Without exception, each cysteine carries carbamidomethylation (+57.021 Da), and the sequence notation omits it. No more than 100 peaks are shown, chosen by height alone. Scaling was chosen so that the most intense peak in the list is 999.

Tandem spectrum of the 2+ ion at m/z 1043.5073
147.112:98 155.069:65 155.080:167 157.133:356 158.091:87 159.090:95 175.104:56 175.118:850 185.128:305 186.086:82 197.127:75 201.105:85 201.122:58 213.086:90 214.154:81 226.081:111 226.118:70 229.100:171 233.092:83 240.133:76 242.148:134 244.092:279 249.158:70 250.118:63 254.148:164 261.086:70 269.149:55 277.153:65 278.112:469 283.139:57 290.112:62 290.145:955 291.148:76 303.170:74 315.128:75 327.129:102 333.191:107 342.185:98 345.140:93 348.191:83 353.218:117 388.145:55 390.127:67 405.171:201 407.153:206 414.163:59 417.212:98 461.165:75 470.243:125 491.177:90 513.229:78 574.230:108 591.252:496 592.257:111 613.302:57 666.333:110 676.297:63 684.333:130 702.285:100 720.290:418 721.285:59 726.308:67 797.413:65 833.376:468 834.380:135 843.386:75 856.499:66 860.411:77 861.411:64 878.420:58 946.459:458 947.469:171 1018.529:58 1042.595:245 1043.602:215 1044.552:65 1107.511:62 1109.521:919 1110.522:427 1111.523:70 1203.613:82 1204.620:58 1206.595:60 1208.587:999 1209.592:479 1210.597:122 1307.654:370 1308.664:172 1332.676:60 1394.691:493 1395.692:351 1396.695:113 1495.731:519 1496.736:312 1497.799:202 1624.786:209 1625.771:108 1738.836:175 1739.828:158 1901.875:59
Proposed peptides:
1) ALYNETSVVYLLEWDDR - 99%
Formula: C95H140N22O31
Monoisotopic mass: 2085.0055 Da
Share of listed intensity explained: 73%
Backbone bonds with an ion: 15 of 16
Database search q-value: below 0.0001
Protein: Putative Nitrite oxidoreductase, cytochrome c containing membrane subunit (NITMOv2_3640, A0A0K2GHE3)
Location: 359-375
Organism: Nitrospira moscoviensis
Precursor neutral mass: 2085.000 Da
Residues whose order the peaks leave open: A1-L2
Assigned peaks: 157.133 -> a(2), 158.091 -> y(1)-NH3, 159.090 -> imm W, 175.118 -> y(1), 185.128 -> b(2), 226.081 -> int. NE-H2O, 244.092 -> int. NE, 249.158 -> int. LY-CO, 250.118 -> int. YN-CO, 277.153 -> int. LY, 278.112 -> int. YN, 290.145 -> y(2), 291.148 -> y(2) M+1, 327.129 -> int. NET-H2O, 345.140 -> int. NET, 348.191 -> b(3), 388.145 -> y(3)-NH3, 405.171 -> y(3), 407.153 -> int. YNE, 574.230 -> y(4)-NH3, 591.252 -> y(4), 592.257 -> y(4) M+1, 702.285 -> y(5)-H2O, 720.290 -> y(5), 833.376 -> y(6), 834.380 -> y(6) M+1, 860.411 -> b(8)-H2O, 861.411 -> b(8)-H2O M+1, 878.420 -> b(8), 946.459 -> y(7), 947.469 -> y(7) M+1, 1109.521 -> y(8), 1110.522 -> y(8) M+1, 1111.523 -> y(8) M+2, 1208.587 -> y(9), 1209.592 -> y(9) M+1, 1210.597 -> y(9) M+2, 1307.654 -> y(10), 1308.664 -> y(10) M+1, 1394.691 -> y(11), 1395.692 -> y(11) M+1, 1396.695 -> y(11) M+2, 1495.731 -> y(12), 1496.736 -> y(12) M+1, 1624.786 -> y(13), 1738.836 -> y(14), 1739.828 -> y(14) M+1, 1901.875 -> y(15)

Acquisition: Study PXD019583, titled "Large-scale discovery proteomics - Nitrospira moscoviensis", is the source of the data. Source species: Nitrospira moscoviensis. Soluble proteins: bead/sonication lysis, TCA precipitation, urea, DTT/IAM, trypsin, high pH RP fractionation (8 fractions). Membranes: French press, ultracentrifugation, DDM solubilisation, LysC/trypsin/chymotrypsin digests, Oasis HLB. Nano-LC DDA on Q Exactive Plus, duplicate injections. Experimental condition: run type: fraction series; strain: M-1; genome: NZ_CP011801.1; material: cells; medium: NOB mineral salts medium with nitrite; setting: membrane bioreactor, steady state; extract: soluble protein fraction, high pH reversed-phase fractionated; fraction: high pH fraction 8. The enzyme used for digestion was trypsin.